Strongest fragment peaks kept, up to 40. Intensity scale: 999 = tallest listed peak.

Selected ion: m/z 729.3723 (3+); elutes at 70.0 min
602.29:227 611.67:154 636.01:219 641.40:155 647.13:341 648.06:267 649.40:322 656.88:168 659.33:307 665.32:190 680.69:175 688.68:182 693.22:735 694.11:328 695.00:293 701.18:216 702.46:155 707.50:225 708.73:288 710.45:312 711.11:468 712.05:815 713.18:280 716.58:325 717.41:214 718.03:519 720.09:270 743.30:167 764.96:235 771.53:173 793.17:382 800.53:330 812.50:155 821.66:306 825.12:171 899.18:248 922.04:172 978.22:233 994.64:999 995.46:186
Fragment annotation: 701.18 [y6], 800.53 [y7 +V], 821.66 [y14^2+], 659.33 [b6], 743.30 [b13^2+], 641.40 [b6-H2O]
Rank 1: INFGLNQQPDC[Carbamidomethyl]VVILNADR (probable)
PTMs: carbamidomethylation on C11 | Formula: C94H152N28O30S | Calculated mass: 2185.0950 Da | Precursor error: +0.0 ppm | Explained intensity: 12% | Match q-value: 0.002 | Order not shown by the fragments: I1-L5, Q7-V12, I14-R19

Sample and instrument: Proteins were digested with trypsin. The experiment used CID for fragmentation. Fragment tolerance: 0.5 m/z.